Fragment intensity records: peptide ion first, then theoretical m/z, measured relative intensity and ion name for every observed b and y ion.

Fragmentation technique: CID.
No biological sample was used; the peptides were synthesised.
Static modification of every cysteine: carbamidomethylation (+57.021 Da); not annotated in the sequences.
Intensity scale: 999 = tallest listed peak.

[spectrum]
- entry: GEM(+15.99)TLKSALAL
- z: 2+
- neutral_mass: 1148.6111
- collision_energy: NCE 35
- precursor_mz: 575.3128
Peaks
187.071 [5] = b2
203.139 [185] = y2
301.697 [2] = y6(2+)
316.223 [43] = y3
334.107 [43] = b3
358.239 [4] = y7(2+)
382.186 [5] = b7(2+)
387.260 [10] = y4
408.763 [9] = y8(2+)
417.705 [8] = b8(2+)
435.154 [30] = b4
474.247 [156] = b9(2+)
474.292 [156] = y5
482.281 [118] = y9(2+)
509.766 [999] = b10(2+)
546.802 [169] = y10(2+)
548.238 [375] = b5
602.387 [255] = y6
676.333 [52] = b6
715.471 [43] = y7
763.365 [31] = b7
816.519 [93] = y8
834.403 [90] = b8
947.487 [564] = b9
963.554 [20] = y9
1018.524 [201] = b10
1092.597 [2] = y10

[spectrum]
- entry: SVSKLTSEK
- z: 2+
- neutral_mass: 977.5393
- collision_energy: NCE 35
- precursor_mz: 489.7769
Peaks
147.113 [67] = y1
187.108 [223] = b2
258.163 [51] = b5(2+)
274.140 [50] = b3
276.155 [59] = y2
289.163 [11] = y5(2+)
352.203 [7] = b7(2+)
353.211 [32] = y6(2+)
363.187 [118] = y3
396.727 [999] = y7(2+)
402.235 [40] = b4
446.261 [166] = y8(2+)
464.235 [193] = y4
515.319 [60] = b5
577.319 [388] = y5
616.366 [86] = b6
703.398 [44] = b7
705.414 [209] = y6
792.446 [980] = y7
832.441 [77] = b8
891.515 [2] = y8

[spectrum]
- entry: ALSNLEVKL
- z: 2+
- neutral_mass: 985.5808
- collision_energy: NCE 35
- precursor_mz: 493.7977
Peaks
185.128 [223] = b2
260.197 [530] = y2
272.160 [52] = b3
301.200 [1] = y5(2+)
358.221 [22] = y6(2+)
359.265 [171] = y3
386.203 [45] = b4
401.737 [90] = y7(2+)
428.250 [547] = b8(2+)
458.279 [73] = y8(2+)
488.308 [40] = y4
499.287 [72] = b5
601.392 [87] = y5
628.330 [130] = b6
715.435 [118] = y6
727.398 [620] = b7
802.467 [999] = y7
855.493 [425] = b8
915.551 [11] = y8

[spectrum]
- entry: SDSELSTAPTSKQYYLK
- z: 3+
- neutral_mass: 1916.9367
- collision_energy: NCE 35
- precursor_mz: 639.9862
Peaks
203.066 [38] = b2
212.134 [1] = y3(2+)
260.197 [2] = y2
290.098 [16] = b3
357.695 [1] = y5(2+)
419.141 [37] = b4
421.742 [1] = y6(2+)
423.260 [5] = y3
465.258 [6] = y7(2+)
532.225 [84] = b5
564.308 [178] = y9(2+)
586.324 [13] = y4
599.827 [91] = y10(2+)
602.788 [14] = b12(2+)
619.257 [49] = b6
650.351 [204] = y11(2+)
666.818 [14] = b13(2+)
693.867 [999] = y12(2+)
714.382 [6] = y5
720.305 [14] = b7
748.349 [5] = b14(2+)
750.409 [779] = y13(2+)
791.342 [26] = b8
814.930 [154] = y14(2+)
829.881 [7] = b15(2+)
842.477 [4] = y6
886.423 [12] = b16(2+)
915.960 [34] = y16(2+)
929.509 [2] = y7
989.442 [1] = b10
1030.557 [1] = y8
1076.474 [4] = b11
1127.609 [8] = y9
1198.647 [1] = y10
1204.569 [1] = b12
1386.726 [1] = y12

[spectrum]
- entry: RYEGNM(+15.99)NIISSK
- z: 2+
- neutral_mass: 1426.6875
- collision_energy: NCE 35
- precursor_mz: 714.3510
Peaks
234.145 [160] = y2
320.172 [24] = b2
321.177 [842] = y3
434.261 [460] = y4
441.182 [113] = b7(2+)
449.214 [279] = b3
497.724 [373] = b8(2+)
506.236 [62] = b4
547.345 [110] = y5
554.266 [100] = b9(2+)
620.279 [154] = b5
636.300 [81] = y11(2+)
641.298 [78] = b11(2+)
661.388 [138] = y6
767.314 [78] = b6
808.423 [47] = y7
881.357 [288] = b7
922.466 [42] = y8
979.488 [275] = y9
994.441 [999] = b8
1107.525 [754] = b9
1108.530 [447] = y10
1194.557 [299] = b10
1271.594 [68] = y11
1281.589 [234] = b11

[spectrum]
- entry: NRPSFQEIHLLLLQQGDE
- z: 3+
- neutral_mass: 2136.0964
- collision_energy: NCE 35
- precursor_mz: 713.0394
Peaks
228.122 [5] = b4(2+)
263.087 [47] = y2
271.151 [1] = b2
301.656 [17] = b5(2+)
320.109 [48] = y3
365.685 [9] = b6(2+)
368.204 [4] = b3
430.206 [77] = b7(2+)
448.167 [226] = y4
455.236 [12] = b4
555.278 [63] = b9(2+)
576.226 [469] = y5
583.314 [16] = y10(2+)
602.305 [27] = b5
611.820 [206] = b10(2+)
639.856 [81] = y11(2+)
668.362 [643] = b11(2+)
689.310 [324] = y6
704.378 [651] = y12(2+)
724.904 [695] = b12(2+)
730.363 [13] = b6
768.407 [17] = y13(2+)
802.394 [118] = y7
841.941 [13] = y14(2+)
845.475 [999] = b14(2+)
859.406 [21] = b7
885.457 [15] = y15(2+)
915.478 [21] = y8
933.983 [8] = y16(2+)
972.490 [4] = b8
1012.034 [14] = y17(2+)
1028.562 [7] = y9
1165.621 [10] = y10
1222.633 [18] = b10
1278.705 [5] = y11

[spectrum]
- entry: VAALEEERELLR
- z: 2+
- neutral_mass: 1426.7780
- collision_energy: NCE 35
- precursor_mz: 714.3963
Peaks
242.150 [213] = b3
288.203 [135] = y2
355.234 [61] = b4
401.287 [586] = y3
408.240 [419] = y6(2+)
472.762 [471] = y7(2+)
484.277 [99] = b5
514.256 [118] = b9(2+)
530.330 [492] = y4
537.283 [82] = y8(2+)
570.798 [26] = b10(2+)
593.825 [157] = y9(2+)
613.319 [78] = b6
627.340 [39] = b11(2+)
629.344 [386] = y10(2+)
664.862 [196] = y11(2+)
686.431 [643] = y5
742.362 [87] = b7
815.473 [228] = y6
898.463 [246] = b8
944.516 [80] = y7
1027.505 [664] = b9
1073.559 [62] = y8
1140.589 [379] = b10
1186.643 [15] = y9
1253.674 [999] = b11
1257.680 [19] = y10
1328.717 [2] = y11

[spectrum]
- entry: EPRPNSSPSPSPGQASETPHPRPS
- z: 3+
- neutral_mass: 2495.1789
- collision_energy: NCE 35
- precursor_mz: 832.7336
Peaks
297.161 [116] = y5(2+)
345.688 [52] = y6(2+)
396.212 [43] = y7(2+)
456.257 [996] = y4
480.257 [9] = b4
504.249 [114] = y9(2+)
525.254 [27] = b10(2+)
539.767 [60] = y10(2+)
568.770 [44] = b11(2+)
593.315 [137] = y5
594.299 [73] = b5
603.797 [7] = y11(2+)
617.297 [25] = b12(2+)
632.307 [16] = y12(2+)
680.834 [999] = y13(2+)
681.331 [632] = b6
690.368 [894] = y6
709.837 [146] = b14(2+)
724.350 [66] = y14(2+)
745.355 [96] = b15(2+)
768.363 [256] = b7
772.876 [729] = y15(2+)
788.871 [229] = b16(2+)
791.416 [390] = y7
853.392 [80] = b17(2+)
864.919 [271] = y17(2+)
865.416 [271] = b8
903.916 [194] = b18(2+)
908.435 [48] = y18(2+)
920.458 [157] = y8
952.443 [577] = b19(2+)
952.448 [577] = b9
1007.490 [709] = y9
1008.972 [187] = y20(2+)
1020.972 [962] = b20(2+)
1049.501 [35] = b10
1057.499 [97] = y21(2+)
1078.528 [586] = y10
1136.533 [523] = b11
1206.586 [34] = y11
1263.608 [93] = y12
1290.607 [54] = b13
1360.660 [289] = y13
1418.666 [16] = b14
1489.703 [37] = b15
1544.745 [30] = y15
1576.735 [19] = b16
1705.778 [6] = b17
1806.825 [14] = b18

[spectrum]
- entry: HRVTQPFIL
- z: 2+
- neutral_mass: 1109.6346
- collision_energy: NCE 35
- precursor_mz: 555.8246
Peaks
245.186 [46] = y2
294.167 [15] = b2
311.675 [8] = b5(2+)
360.201 [34] = b6(2+)
392.254 [2] = y3
393.236 [6] = b3
433.735 [442] = b7(2+)
487.295 [1] = y8(2+)
489.307 [177] = y4
490.277 [999] = b8(2+)
494.283 [20] = b4
617.366 [12] = y5
622.342 [197] = b5
718.413 [2] = y6
719.395 [4] = b6
817.482 [6] = y7
866.463 [84] = b7
973.583 [4] = y8
979.547 [11] = b8